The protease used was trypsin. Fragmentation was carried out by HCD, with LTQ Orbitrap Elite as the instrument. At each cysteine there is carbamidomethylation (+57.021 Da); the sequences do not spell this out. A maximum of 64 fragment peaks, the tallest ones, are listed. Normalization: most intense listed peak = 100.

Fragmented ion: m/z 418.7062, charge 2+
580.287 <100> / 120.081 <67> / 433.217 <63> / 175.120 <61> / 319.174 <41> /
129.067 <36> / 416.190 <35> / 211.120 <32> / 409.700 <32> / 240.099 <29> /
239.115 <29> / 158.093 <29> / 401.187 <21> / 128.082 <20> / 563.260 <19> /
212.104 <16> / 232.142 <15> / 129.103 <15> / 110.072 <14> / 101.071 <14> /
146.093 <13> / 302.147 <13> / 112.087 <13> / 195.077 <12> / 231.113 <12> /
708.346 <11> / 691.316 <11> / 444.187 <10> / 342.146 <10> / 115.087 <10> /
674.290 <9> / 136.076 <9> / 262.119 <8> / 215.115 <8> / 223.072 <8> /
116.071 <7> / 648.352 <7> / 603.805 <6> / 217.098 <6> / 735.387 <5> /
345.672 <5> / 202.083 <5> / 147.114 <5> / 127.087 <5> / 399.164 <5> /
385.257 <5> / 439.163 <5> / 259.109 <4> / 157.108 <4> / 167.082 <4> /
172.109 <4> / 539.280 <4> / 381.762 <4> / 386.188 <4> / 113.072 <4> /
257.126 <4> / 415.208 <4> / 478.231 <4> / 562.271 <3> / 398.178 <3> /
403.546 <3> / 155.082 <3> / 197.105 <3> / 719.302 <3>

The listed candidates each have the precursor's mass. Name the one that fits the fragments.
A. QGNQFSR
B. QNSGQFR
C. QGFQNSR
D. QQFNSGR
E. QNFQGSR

D, that is, QQFNSGR. Matched b and y ions stand at 2 for A, 2 for B, 2 for C, 7 for D and 3 for E.

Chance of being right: 99%
Matched peaks:
  101.07 a1
  112.09 R-NH3 immonium
  120.08 F immonium
  157.11 y1-H2O
  158.09 y1-NH3
  175.12 y1
  202.08 internal-NS
  215.12 y2-NH3
  232.14 y2
  239.12 b2-H2O
  240.10 b2-NH3
  257.13 b2
  262.12 internal-FN
  302.15 y3-NH3
  319.17 y3
  345.67 y6-H2O++
  386.19 b3-H2O
  409.70 precursor-H2O++
  415.21 y4-H2O
  416.19 y4-NH3
  433.22 y4
  562.27 y5-H2O
  563.26 y5-NH3
  580.29 y5
  691.32 y6-NH3
  708.35 y6